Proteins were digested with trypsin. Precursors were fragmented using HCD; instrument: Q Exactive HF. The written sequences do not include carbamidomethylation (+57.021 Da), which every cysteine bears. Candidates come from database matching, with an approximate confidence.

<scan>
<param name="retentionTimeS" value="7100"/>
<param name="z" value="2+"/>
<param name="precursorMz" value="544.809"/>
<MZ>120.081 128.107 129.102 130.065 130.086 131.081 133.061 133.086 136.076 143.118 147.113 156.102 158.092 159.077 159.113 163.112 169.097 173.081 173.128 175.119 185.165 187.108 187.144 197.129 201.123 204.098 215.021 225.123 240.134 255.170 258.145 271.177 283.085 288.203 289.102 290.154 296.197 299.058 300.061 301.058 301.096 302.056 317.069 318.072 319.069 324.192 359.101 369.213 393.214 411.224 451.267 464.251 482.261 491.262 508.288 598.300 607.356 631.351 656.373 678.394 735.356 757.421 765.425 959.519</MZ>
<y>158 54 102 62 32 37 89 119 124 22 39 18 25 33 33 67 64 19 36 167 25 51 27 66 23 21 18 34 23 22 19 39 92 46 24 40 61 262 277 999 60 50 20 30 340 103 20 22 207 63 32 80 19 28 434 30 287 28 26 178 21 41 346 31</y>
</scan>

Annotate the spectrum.
175.12,y1 +R
288.20,y2 +L
451.27,y3 +Y
508.29,y4 +G
607.36,y5 +V
678.39,y6 +A
765.43,y7 +S
225.12,b2 +[-17.0265]-QL
324.19,b3 +V
411.22,b4 +S
482.26,b5 +A
158.09,y1-NH3
271.18,y2-NH3
491.26,y4-NH3
393.21,b4-H2O
464.25,b5-H2O
197.13,a2
296.20,a3
240.13,int(VSA-H2O)
258.15,int(VSA)
136.08,imm Y

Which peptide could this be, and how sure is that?
[-17.0265]-QLVSAVGYLR
ID confidence: 99%

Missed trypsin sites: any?
The peptide contains none.